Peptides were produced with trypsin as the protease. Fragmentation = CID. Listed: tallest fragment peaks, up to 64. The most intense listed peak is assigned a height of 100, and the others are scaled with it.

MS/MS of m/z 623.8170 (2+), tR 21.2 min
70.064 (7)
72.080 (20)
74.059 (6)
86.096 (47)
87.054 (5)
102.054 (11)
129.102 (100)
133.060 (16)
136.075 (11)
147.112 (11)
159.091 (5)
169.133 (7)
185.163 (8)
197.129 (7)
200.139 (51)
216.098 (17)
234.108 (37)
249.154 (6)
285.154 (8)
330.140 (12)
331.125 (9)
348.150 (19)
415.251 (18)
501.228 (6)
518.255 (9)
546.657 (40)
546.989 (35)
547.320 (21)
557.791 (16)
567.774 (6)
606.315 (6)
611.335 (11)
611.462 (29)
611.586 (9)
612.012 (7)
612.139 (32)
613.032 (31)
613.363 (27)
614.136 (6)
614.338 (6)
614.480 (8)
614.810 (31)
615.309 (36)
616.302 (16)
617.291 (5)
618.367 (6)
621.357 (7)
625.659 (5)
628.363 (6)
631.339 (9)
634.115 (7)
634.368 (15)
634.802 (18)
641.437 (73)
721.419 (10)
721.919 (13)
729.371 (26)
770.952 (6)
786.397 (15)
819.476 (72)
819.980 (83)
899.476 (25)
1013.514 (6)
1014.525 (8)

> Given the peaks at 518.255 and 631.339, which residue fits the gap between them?
Between the peaks lies a gap of 113.084, matching leucine or isoleucine (L/I), for which the residue mass is 113.084.

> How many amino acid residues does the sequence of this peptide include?
11 residues long.

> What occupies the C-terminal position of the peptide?
That is asparagine (N).

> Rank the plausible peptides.
HMTFVIGINTN
Posterior probability: 99%
Other candidates: none

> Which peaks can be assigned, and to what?
72.08 is Imm-V | 74.06 is Imm-T | 86.10 is Imm-L/I | 87.05 is Imm-N | 133.06 is y1 | 216.10 is y2-H2O | 234.11 is y2 | 285.15 is internal-GIN | 330.14 is y3-H2O | 331.13 is y3-NH3 | 348.15 is y3 | 501.23 is y5-NH3 | 518.26 is y5 | 557.79 is b10 2+ | 614.81 is p-H2O 2+ | 615.31 is p-NH3 2+ | 631.34 is y6 | 729.37 is b6 | 786.40 is b7 | 899.48 is b8 | 1013.51 is b9 | 1014.53 is b9 M+1

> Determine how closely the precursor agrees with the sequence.
Calculated m/z: 623.8161; error: +1.5 ppm.

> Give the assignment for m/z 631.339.
The ion y6 gives the peak at m/z 631.339; it corresponds to the last 6 residues (IGINTN), charge 1+.

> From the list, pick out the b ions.
b6, b7, b8, b9 and b10.